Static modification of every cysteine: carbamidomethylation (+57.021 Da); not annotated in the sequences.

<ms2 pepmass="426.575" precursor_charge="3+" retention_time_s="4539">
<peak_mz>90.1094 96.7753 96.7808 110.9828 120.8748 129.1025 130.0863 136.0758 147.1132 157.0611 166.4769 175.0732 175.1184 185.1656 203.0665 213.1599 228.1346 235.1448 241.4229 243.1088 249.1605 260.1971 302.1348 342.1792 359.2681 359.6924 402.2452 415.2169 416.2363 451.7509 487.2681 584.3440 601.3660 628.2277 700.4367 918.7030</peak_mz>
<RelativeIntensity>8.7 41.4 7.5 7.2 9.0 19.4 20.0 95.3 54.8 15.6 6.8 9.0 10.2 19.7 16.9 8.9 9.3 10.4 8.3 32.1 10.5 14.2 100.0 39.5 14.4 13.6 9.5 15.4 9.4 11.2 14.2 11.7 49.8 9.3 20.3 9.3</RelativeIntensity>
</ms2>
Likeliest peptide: SDVIYVNQVLK
Confidence in the match: firm, 99%
PTMs: none
Calculated monoisotopic mass: 1276.7027 Da
Share of listed intensity explained: 72%
Backbone bonds with an ion: 8 of 10
From protein: Probable peptidoglycan endopeptidase LytE (lytE, P54421)
Taxon: Bacillus subtilis
What each peak is:
129.1025: y1-H2O
130.0863: y1-NH3
136.0758: immonium Y
147.1132: y1
175.0732: a2
185.1656: internal VI-CO
203.0665: b2
213.1599: internal VI
228.1346: internal QV
243.1088: internal NQ
260.1971: y2
302.1348: b3
342.1792: internal VNQ
359.2681: y3
415.2169: b4
584.3440: y5-NH3
601.3660: y5
700.4367: y6

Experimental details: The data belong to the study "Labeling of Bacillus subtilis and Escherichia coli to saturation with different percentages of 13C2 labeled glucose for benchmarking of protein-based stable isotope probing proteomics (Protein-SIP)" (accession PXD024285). Species listed for the study: Escherichia coli and Bacillus subtilis subsp. subtilis 6051-HGW. Sample conditions: strain: ATCC 6051; material: cells; medium: Bacillus minimal medium with glucose; treatment: glucose-2-13C labeling; dose: 0% 13C2 glucose (natural abundance). Cleavage enzyme: trypsin. Which instrument and fragmentation? Q Exactive Plus and HCD.